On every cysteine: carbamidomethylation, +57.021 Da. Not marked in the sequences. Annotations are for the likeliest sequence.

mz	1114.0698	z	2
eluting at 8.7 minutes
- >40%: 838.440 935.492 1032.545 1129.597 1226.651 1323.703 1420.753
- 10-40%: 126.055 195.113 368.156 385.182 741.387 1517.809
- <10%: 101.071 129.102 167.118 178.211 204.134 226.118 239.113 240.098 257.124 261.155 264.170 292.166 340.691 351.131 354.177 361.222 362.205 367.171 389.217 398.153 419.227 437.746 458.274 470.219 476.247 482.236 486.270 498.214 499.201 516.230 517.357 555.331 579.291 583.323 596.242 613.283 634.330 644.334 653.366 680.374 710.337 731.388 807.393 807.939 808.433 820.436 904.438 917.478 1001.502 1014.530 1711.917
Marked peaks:
101.071: a1+
129.102: y1-H2O+
167.118: PP-CO internal
195.113: PP internal
204.134: y2+
226.118: PAG internal
239.113: b2-H2O+
240.098: b2-NH3+
257.124: b2+
261.155: y3+
292.166: PPP internal
362.205: y4+
367.171: b3-H2O+
368.156: b3-NH3+
385.182: b3+
389.217: PPPP internal
419.227: y5+
476.247: y6+
486.270: PPPPP internal
498.214: b4-H2O+
499.201: b4-NH3+
516.230: b4+
583.323: PPPPPP internal
596.242: b5-NH3+
613.283: b5+
644.334: y8+
710.337: b6+
741.387: y9+
807.939: y18++
820.436: y10-H2O+
838.440: y10+
904.438: b8+
917.478: y11-H2O+
935.492: y11+
1014.530: y12-H2O+
1032.545: y12+
1129.597: y13+
1226.651: y14+
1323.703: y15+
1420.753: y16+
1517.809: y17+
1711.917: y19+
Proposed sequence: QQQMPPPPPPPPPPPPAGGTGGK (confidence 99%)
Modifications: none
Cleavages seen: 19 of 22
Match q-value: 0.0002
Neutral mass: 2226.125 Da

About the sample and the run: Proteins were proteolysed with trypsin. Data acquired on Orbitrap Fusion Lumos.